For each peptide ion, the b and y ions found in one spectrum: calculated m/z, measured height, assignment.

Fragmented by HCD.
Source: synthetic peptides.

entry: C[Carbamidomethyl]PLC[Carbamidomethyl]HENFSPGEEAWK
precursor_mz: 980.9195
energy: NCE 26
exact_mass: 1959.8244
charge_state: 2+
msms:
  816.389: 100  # y7
  903.421: 51  # y8
  1145.450: 48  # b9
  371.175: 46  # b3
  404.229: 43  # y3
  900.904: 43  # y15^2
  795.836: 42  # y13^2
  814.827: 38  # b14^2
  1058.418: 33  # b8
  1164.532: 31  # y10
  531.205: 19  # b4
  333.192: 18  # y2
  797.307: 16  # b6
  1293.575: 16  # y11
  533.272: 14  # y4
  852.378: 13  # y14^2
  1428.567: 13  # b12
  668.264: 11  # b5

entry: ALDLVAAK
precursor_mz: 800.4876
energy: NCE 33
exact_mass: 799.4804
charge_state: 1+
msms:
  300.155: 100  # b3
  289.187: 47  # y3
  413.239: 46  # b4
  147.113: 28  # y1
  388.255: 23  # y4
  512.308: 22  # b5
  583.345: 15  # b6
  501.340: 14  # y5
  218.150: 12  # y2
  185.128: 9  # b2
  616.366: 5  # y6
  654.382: 3  # b7

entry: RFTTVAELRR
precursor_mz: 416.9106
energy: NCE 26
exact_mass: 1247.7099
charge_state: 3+
msms:
  222.656: 100  # y3^2
  546.812: 24  # y9^2
  175.119: 22  # y1
  537.806: 19  # b9^2
  805.420: 18  # b7
  506.272: 17  # b4
  605.341: 8  # b5
  473.277: 6  # y8^2
  322.696: 5  # y5^2
  444.304: 4  # y3
  676.378: 4  # b6
  573.347: 3  # y4
  644.384: 3  # y5
  287.177: 2  # y4^2
  331.220: 2  # y2
  372.230: 2  # y6^2
  405.224: 2  # b3
  422.754: 2  # y7^2
  338.692: 1  # b6^2

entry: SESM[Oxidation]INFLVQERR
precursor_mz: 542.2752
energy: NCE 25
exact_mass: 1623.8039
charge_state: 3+
msms:
  704.872: 100  # y11^2
  217.082: 22  # b2
  587.838: 21  # y9^2
  531.296: 16  # y8^2
  661.356: 12  # y10^2
  166.114: 2  # y2^2
  304.114: 2  # b3
  331.220: 2  # y2
  474.275: 2  # y7^2
  769.393: 2  # y12^2
  451.149: 1  # b4

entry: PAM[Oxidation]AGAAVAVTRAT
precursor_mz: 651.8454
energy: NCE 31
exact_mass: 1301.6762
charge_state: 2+
msms:
  916.521: 100  # y10
  987.558: 97  # y11
  316.133: 83  # b3
  788.462: 77  # y8
  618.357: 73  # y6
  717.425: 57  # y7
  169.097: 43  # b2
  387.170: 36  # b4
  859.500: 33  # y9
  1134.594: 28  # y12
  586.265: 23  # b7
  547.320: 21  # y5
  448.251: 19  # y4
  515.228: 18  # b6
  1205.631: 16  # y13
  444.191: 14  # b5
  592.316: 11  # b13^2
  685.334: 10  # b8
  556.798: 9  # b12^2
  567.800: 7  # y12^2
  347.204: 6  # y3
  756.371: 6  # b9
  603.319: 5  # y13^2

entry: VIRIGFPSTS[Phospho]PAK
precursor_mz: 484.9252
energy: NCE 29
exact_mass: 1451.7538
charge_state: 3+
msms:
  686.435: 100  # b6
  384.170: 60  # y7^2
  539.366: 43  # b5
  767.333: 34  # y7
  670.281: 30  # y6
  315.203: 24  # y3
  147.113: 12  # y1
  677.350: 8  # y12^2
  369.261: 7  # b3
  583.249: 7  # y5
  620.808: 6  # y11^2
  270.187: 4  # b5^2
  213.160: 2  # b2

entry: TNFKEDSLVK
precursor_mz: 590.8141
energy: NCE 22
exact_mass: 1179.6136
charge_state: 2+
msms:
  216.098: 100  # b2
  147.113: 81  # y1
  965.530: 78  # y8
  483.269: 74  # y8^2
  690.367: 71  # y6
  818.462: 67  # y7
  446.297: 60  # y4
  1034.515: 60  # b9
  540.290: 49  # y9^2
  735.331: 49  # b6
  935.447: 41  # b8
  363.166: 35  # b3
  246.181: 34  # y2
  561.324: 21  # y5
  620.304: 15  # b5
  517.761: 8  # b9^2
  491.261: 6  # b4

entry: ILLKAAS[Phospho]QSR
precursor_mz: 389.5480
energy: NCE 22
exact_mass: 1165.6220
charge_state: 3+
msms:
  470.734: 100  # y8^2
  527.276: 86  # y9^2
  699.282: 41  # y6
  227.175: 38  # b2
  390.210: 32  # y3
  414.192: 20  # y7^2
  453.246: 12  # b8^2
  628.245: 12  # y5
  557.208: 10  # y4
  827.377: 6  # y7
  175.119: 4  # y1
  279.108: 2  # y4^2
  610.429: 2  # b6
  305.718: 1  # b6^2

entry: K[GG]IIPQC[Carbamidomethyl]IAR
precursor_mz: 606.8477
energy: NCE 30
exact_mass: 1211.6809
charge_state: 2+
msms:
  744.382: 100  # y6
  857.466: 43  # y7
  469.313: 26  # b3
  356.229: 11  # b2
  970.550: 6  # y8
  372.695: 3  # y6^2
  175.119: 2  # y1
  246.156: 2  # y2
  429.237: 2  # y7^2
  519.271: 2  # y4
  647.329: 2  # y5

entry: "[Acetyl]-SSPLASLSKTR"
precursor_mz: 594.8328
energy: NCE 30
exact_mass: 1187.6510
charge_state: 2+
msms:
  486.795: 100  # y9^2
  691.410: 49  # y6
  762.447: 49  # y7
  530.311: 29  # y10^2
  491.294: 17  # y4
  875.531: 17  # y8
  314.135: 16  # b3
  972.584: 16  # y9
  427.219: 14  # b4
  604.378: 14  # y5
  381.727: 8  # y7^2
  498.256: 6  # b5
  175.119: 5  # y1
  438.269: 5  # y8^2
  276.167: 4  # y2
  404.262: 4  # y3
  346.208: 2  # y6^2
  585.288: 2  # b6

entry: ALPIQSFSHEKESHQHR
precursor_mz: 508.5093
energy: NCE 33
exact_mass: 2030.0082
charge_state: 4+
msms:
  754.853: 100  # y12^2
  818.882: 73  # y13^2
  175.119: 49  # y1
  616.303: 46  # y15^3
  875.424: 45  # y14^2
  637.803: 39  # y10^2
  185.128: 34  # b2
  711.337: 34  # y11^2
  440.236: 31  # y3
  793.370: 30  # y6
  594.287: 27  # y9^2
  664.327: 27  # y5
  546.257: 24  # y13^3
  921.465: 23  # y7
  503.571: 21  # y12^3
  583.952: 21  # y14^3
  332.667: 20  # y5^2
  461.236: 18  # y7^2
  312.178: 17  # y2
  577.295: 15  # y4
  525.757: 14  # y8^2
  1050.508: 11  # y8
  396.527: 8  # y9^3
  425.538: 7  # y10^3
  289.151: 6  # y4^2

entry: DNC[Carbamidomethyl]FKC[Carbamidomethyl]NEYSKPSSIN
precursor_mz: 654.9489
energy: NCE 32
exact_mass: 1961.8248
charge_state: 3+
msms:
  133.061: 100  # y1
  517.262: 24  # y5
  390.108: 18  # b3
  732.389: 18  # y7
  230.077: 17  # b2
  895.452: 12  # y8
  645.357: 8  # y6
  1068.387: 7  # b8
  246.145: 5  # y2
  534.697: 5  # b8^2
  825.302: 4  # b6
  939.345: 4  # b7
  448.230: 3  # y8^2
  537.176: 3  # b4
  787.369: 3  # y13^2
  713.835: 2  # y12^2
  1024.495: 2  # y9
  1231.451: 2  # b9
  1318.483: 2  # b10

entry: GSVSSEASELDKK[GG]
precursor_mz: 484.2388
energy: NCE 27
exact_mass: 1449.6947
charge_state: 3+
msms:
  833.436: 100  # y6
  604.294: 91  # y10^2
  617.362: 82  # y4
  904.473: 69  # y7
  504.278: 67  # y3
  746.404: 49  # y5
  560.778: 31  # y9^2
  145.061: 27  # b2
  389.251: 21  # y2
  653.828: 20  # y11^2
  261.156: 19  # y1
  331.161: 18  # b4
  595.780: 17  # b12^2
  244.129: 14  # b3
  417.222: 14  # y6^2
  452.740: 12  # y7^2
  517.262: 12  # y8^2
  1033.516: 12  # y8
  309.184: 6  # y4^2
  1120.548: 5  # y9
  618.273: 3  # b7
  373.706: 2  # y5^2
  697.344: 2  # y12^2
  705.305: 2  # b8
  947.432: 2  # b10
  1207.580: 2  # y10
  131.081: 1  # y1^2
  418.193: 1  # b5

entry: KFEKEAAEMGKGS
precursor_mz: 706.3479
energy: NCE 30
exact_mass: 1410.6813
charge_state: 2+
msms:
  625.316: 100  # b11^2
  653.827: 65  # b12^2
  1121.530: 47  # b10
  348.188: 39  # y4
  933.468: 36  # b8
  1064.508: 32  # b9
  1136.525: 31  # y11
  479.228: 30  # y5
  642.300: 29  # y12^2
  291.166: 25  # y3
  533.308: 22  # b4
  276.171: 21  # b2
  405.213: 17  # b3
  804.425: 17  # b7
  1283.594: 17  # y12
  879.388: 16  # y9
  1007.483: 16  # y10
  679.308: 13  # y7
  750.345: 13  # y8
  733.388: 10  # b6